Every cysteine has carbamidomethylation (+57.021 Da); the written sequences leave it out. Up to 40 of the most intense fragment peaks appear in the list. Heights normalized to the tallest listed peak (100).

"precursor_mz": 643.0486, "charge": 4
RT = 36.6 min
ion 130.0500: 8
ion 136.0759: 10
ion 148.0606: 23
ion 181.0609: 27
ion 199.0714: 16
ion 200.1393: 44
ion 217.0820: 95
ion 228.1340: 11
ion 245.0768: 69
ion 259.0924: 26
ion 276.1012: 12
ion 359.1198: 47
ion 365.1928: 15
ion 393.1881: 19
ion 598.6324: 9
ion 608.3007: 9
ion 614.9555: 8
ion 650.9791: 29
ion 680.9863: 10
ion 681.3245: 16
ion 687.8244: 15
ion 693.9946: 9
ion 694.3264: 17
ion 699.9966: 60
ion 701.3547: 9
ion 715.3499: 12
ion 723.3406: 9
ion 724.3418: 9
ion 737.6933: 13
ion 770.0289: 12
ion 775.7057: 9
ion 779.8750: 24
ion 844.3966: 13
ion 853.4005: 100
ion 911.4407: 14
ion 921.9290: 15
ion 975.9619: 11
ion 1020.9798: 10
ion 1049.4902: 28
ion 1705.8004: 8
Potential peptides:
1. DENIGPTHPYAPHQRKSNSYEE (fairly confident)
Calculated monoisotopic mass: 2568.1629 Da | Error: +0.9 ppm | Matched intensity: 76% | Bond coverage: 9 of 21 | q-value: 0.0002 | Species: Trichoplusia ni | Order not shown by the fragments: D1-E2, P6-T7, P9-Y10, P12-E21
Peak labels:
y14^2: 853.4005
a2: 217.0820
b2: 245.0768
y18^3: 699.9966
b3: 359.1198
int. NI-CO: 200.1393
y18^2: 1049.4902
y2-H2O: 259.0924
y1: 148.0606
int. GPTH: 393.1881
int. PYAPHQ: 694.3264
y17^3 isotope: 681.3245
y11^2: 687.8244
y15^2: 921.9290
y14-H2O^2: 844.3966
y19^3: 737.6933
int. NI: 228.1340
immonium Y: 136.0759
y17^2: 1020.9798
y17^3: 680.9863
y20^3: 775.7057
y12^2: 723.3406
y15^3: 614.9555
y1-H2O: 130.0500
y14: 1705.8004

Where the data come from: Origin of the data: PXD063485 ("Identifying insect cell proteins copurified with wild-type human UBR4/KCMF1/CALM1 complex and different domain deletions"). Source species: Trichoplusia ni. The sample was digested using Asp-N. Precursors were fragmented using HCD; instrument: Orbitrap Exploris 480.